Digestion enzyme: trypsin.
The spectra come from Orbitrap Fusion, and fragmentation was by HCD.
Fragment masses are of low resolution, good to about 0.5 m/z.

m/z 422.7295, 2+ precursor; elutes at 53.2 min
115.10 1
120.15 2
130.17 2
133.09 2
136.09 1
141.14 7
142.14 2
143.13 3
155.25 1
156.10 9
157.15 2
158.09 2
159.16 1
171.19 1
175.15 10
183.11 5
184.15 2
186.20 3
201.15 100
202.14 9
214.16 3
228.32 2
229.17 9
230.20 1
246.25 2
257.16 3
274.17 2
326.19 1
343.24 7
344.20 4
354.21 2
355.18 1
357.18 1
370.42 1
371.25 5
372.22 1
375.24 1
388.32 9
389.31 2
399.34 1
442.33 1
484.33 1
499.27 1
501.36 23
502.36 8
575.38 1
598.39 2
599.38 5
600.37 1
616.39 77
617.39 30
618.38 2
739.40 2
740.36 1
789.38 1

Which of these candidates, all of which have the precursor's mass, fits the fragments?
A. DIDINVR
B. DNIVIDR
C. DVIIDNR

A, i.e. DIDINVR. Totals of matched b and y ions: 7 for A, 5 for B and 1 for C.

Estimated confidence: very strong
Peak annotations: 201.15 = a2, 616.39 = y5, 617.39 = y5 13C, 501.36 = y4, 175.15 = y1, 388.32 = y3, 229.17 = b2, 502.36 = y4 13C, 371.25 = y3-NH3, 599.38 = y5-NH3, 344.20 = b3, 257.16 = y2-NH3, 389.31 = y3 13C, 158.09 = y1-NH3, 598.39 = y5-H2O, 600.37 = y5-NH3 13C, 372.22 = y3-NH3 13C